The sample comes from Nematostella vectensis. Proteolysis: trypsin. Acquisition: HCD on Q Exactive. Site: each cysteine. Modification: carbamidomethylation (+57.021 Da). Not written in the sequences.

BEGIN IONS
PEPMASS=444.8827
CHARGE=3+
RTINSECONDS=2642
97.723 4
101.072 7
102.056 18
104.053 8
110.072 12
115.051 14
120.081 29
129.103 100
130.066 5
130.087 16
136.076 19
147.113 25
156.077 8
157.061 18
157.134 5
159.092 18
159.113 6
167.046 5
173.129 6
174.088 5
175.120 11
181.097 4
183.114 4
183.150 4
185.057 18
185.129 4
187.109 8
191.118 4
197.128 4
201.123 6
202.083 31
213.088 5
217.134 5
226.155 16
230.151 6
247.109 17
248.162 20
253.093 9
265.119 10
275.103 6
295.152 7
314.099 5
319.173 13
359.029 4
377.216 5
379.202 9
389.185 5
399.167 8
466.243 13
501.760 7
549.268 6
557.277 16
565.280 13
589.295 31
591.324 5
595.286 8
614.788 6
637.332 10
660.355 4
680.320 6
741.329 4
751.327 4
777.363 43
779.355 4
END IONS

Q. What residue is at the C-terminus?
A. Lysine [K].

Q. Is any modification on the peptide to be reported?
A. Nope.

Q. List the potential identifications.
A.
1. SNEPKPDWMTK, 99%

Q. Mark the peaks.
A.
immonium E: 102.06
immonium M: 104.05
y1-H2O: 129.10
y1-NH3: 130.09
y1: 147.11
immonium W: 159.09
a2: 174.09
y3-H2O²⁺: 181.10
b2-NH3: 185.06
b2: 202.08
y2-H2O: 230.15
y2: 248.16
b3-NH3: 314.10
y3: 379.20
y6²⁺: 389.19
internal PDW: 399.17
y8²⁺: 501.76
y9-H2O²⁺: 557.28
y4: 565.28
y10-NH3²⁺: 614.79
b7-NH3: 751.33
y6: 777.36

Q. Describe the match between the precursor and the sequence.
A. The calculated m/z equals 444.8799; accordingly, the error equals +6.2 ppm.